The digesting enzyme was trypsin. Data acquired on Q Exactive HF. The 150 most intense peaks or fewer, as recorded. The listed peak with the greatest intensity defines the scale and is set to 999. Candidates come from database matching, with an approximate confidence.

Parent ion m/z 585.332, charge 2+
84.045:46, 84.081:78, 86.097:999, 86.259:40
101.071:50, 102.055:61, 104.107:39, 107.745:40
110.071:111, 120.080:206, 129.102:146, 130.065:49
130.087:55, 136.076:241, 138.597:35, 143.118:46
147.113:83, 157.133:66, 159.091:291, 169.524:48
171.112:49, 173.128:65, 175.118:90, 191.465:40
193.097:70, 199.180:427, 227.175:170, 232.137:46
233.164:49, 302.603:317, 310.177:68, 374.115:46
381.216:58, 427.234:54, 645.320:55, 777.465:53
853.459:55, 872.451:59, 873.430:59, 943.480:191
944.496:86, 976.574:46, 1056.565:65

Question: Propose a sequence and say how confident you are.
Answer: ILANLTYAYK, probability 99%

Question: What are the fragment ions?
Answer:
86.097: immonium L/I
199.180: a2+
136.076: immonium Y
943.480: y8+
227.175: b2+
129.102: y1-H2O+
147.113: y1+
84.081: immonium K-NH3
310.177: y2+
1056.565: y9+
872.451: y7+
381.216: y3+
130.087: y1-NH3+
645.320: y5+